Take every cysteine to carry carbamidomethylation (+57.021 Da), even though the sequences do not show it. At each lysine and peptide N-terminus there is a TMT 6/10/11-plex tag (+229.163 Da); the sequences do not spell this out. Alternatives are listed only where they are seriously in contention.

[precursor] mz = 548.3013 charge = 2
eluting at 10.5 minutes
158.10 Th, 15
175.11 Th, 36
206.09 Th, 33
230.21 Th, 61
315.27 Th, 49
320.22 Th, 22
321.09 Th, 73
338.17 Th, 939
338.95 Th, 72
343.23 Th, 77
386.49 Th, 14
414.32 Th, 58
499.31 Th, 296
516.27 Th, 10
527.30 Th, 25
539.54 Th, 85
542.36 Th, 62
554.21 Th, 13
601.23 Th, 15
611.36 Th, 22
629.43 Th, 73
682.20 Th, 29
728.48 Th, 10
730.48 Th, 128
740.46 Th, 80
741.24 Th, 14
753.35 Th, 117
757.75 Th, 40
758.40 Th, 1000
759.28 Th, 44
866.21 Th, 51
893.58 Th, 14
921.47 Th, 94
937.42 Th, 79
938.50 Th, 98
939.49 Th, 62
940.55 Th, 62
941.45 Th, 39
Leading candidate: LAQSEYR
Est. probability: 0.99
Chemical formula: C45[13C]4H79N12[15N]O15
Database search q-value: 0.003
Neutral mass: 1094.588 Da
Peak labels:
158.10 Th, 15 [y1-NH3]
175.11 Th, 36 [y1]
206.09 Th, 33 [?]
230.21 Th, 61 [?]
315.27 Th, 49 [a1]
320.22 Th, 22 [y2-H2O]
321.09 Th, 73 [y2-NH3]
338.17 Th, 939 [y2]
338.95 Th, 72 [?]
343.23 Th, 77 [b1]
386.49 Th, 14 [?]
414.32 Th, 58 [b2]
499.31 Th, 296 [?]
516.27 Th, 10 [?]
527.30 Th, 25 [?]
539.54 Th, 85 [precursor-H2O++]
542.36 Th, 62 [b3]
554.21 Th, 13 [?]
601.23 Th, 15 [?]
611.36 Th, 22 [b4-H2O]
629.43 Th, 73 [b4]
682.20 Th, 29 [y5]
728.48 Th, 10 [?]
730.48 Th, 128 [a5]
740.46 Th, 80 [b5-H2O]
741.24 Th, 14 [?]
753.35 Th, 117 [y6]
757.75 Th, 40 [?]
758.40 Th, 1000 [b5]
759.28 Th, 44 [b5 M+1]
866.21 Th, 51 [?]
893.58 Th, 14 [?]
921.47 Th, 94 [b6]
937.42 Th, 79 [?]
938.50 Th, 98 [?]
939.49 Th, 62 [?]
940.55 Th, 62 [?]
941.45 Th, 39 [?]

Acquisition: The study covers Homo sapiens and Mus musculus. Sample conditions: material: sorted blood reticulocytes; method: TMT multiplexed, SPS-MS3 with FAIMS; fraction: BPRP fraction 01. Peptides were generated by digestion with trypsin. Precursors were fragmented using CID. Fragments were measured at unit resolution, so match them within 0.5 m/z.